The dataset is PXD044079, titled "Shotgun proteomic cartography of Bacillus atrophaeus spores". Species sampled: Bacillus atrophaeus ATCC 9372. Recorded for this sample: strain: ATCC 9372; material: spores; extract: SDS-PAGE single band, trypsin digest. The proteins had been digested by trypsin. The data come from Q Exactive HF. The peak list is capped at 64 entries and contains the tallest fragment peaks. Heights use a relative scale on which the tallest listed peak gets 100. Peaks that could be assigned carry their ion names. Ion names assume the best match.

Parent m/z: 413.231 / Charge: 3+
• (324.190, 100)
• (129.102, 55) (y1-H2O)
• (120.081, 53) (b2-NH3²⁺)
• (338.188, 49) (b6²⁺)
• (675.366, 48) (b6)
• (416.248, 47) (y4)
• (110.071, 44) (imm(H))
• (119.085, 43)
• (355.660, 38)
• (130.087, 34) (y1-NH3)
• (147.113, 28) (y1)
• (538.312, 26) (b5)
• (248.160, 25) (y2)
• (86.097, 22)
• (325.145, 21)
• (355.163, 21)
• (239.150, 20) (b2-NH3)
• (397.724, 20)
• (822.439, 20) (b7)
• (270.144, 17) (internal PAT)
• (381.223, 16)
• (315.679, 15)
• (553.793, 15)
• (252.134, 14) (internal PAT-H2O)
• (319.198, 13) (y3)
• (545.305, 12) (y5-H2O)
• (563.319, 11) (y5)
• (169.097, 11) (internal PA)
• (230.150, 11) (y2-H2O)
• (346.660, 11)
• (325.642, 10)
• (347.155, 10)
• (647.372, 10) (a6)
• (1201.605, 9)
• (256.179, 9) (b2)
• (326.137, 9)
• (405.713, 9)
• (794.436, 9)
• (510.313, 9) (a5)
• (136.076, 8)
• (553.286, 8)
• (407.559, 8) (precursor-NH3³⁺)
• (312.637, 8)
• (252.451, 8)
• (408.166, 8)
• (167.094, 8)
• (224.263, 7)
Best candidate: VRPQGHFPATK (0.99)
Mods: none; Molecular formula: C56H88N18O14; Monoisotopic mass: 1236.6727 Da; Matched intensity: 57%; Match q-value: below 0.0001; Taxon: Bacillus atrophaeus